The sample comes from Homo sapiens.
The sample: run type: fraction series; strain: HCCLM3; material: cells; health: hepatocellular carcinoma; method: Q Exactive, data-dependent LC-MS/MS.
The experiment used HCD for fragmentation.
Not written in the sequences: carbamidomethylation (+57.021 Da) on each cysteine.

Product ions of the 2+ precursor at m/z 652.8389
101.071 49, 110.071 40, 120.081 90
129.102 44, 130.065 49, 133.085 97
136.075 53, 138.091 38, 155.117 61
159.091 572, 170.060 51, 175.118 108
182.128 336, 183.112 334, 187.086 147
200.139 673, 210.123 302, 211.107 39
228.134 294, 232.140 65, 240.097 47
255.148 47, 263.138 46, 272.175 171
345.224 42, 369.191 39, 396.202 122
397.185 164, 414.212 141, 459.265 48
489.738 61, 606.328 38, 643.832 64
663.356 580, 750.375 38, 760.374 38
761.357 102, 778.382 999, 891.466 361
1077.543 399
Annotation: 175.118 [y1]; 232.140 [y2]; 345.224 [y3]; 459.265 [y4]; 663.356 [y6]; 778.382 [y7]; 891.466 [y8]; 1077.543 [y9]; 228.134 [b2]; 414.212 [b3]; 761.357 [y7-NH3]; 210.123 [b2-H2O]; 211.107 [b2-NH3]; 396.202 [b3-H2O]; 397.185 [b3-NH3]; 101.071 [a1]; 200.139 [a2]; 643.832 [precursor-H2O 2+]; 120.081 [F immonium]; 159.091 [W immonium]
ID: QVWIN[+0.9840]GFNLGR
ID confidence: 0.99
Not ruled out: none
Modified residues: deamidation on N5
Formula: C60H89N17O16
Precursor error: -3.1 ppm
Explained intensity: 75%
Bond coverage: 8 of 10